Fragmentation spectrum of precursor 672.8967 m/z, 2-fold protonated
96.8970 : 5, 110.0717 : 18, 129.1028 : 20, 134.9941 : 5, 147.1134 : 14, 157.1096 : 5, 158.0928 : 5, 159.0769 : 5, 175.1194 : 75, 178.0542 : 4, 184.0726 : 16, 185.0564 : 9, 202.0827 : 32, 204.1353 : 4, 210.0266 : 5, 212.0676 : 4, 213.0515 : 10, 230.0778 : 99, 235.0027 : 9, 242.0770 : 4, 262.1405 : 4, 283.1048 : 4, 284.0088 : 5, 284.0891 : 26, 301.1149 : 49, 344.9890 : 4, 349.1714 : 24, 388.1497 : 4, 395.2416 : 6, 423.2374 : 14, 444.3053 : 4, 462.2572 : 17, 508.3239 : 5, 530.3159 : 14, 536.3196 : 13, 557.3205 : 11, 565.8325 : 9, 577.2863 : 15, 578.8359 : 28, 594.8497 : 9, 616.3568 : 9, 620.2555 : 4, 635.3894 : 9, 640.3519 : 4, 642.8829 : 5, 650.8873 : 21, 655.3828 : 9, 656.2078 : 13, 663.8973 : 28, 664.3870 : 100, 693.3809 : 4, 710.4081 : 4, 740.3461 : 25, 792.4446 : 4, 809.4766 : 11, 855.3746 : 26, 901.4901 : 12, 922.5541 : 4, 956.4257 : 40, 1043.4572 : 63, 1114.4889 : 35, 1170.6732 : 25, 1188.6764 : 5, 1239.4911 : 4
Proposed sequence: ITAHLVHELRR, 0.99
Modified residues: none
Monoisotopic mass: 1343.7786 Da
Bond coverage: 8 of 10
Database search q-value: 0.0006
Source protein: 3-ketoacyl-CoA thiolase, mitochondrial (Acaa2, Q8BWT1)
Position in protein: 361-371
Peaks accounted for:
* 110.0717 = Imm-H
* 157.1096 = y1-H2O
* 158.0928 = y1-NH3
* 175.1194 = y1
* 395.2416 = a4
* 423.2374 = b4
* 444.3053 = y3
* 508.3239 = a5
* 530.3159 = y8²⁺
* 536.3196 = b5
* 557.3205 = y9-NH3²⁺
* 565.8325 = y9²⁺
* 616.3568 = y10²⁺
* 635.3894 = b6
* 663.8973 = parent-H2O²⁺
* 664.3870 = parent-NH3²⁺
* 693.3809 = y5-NH3
* 710.4081 = y5
* 792.4446 = y6-NH3
* 809.4766 = y6
* 901.4901 = b8
* 922.5541 = y7
* 1170.6732 = b10

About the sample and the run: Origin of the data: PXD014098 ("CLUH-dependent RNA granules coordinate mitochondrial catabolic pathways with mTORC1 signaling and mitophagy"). The sample is from Mus musculus. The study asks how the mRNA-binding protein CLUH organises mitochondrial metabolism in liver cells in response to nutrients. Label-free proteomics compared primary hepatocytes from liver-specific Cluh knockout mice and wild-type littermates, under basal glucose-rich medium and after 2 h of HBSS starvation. Conditions of this sample: material: primary hepatocytes; genotype: liver-specific Cluh knockout. Digest: trypsin. Mass spectrometer: Q Exactive. Fragmentation method: HCD.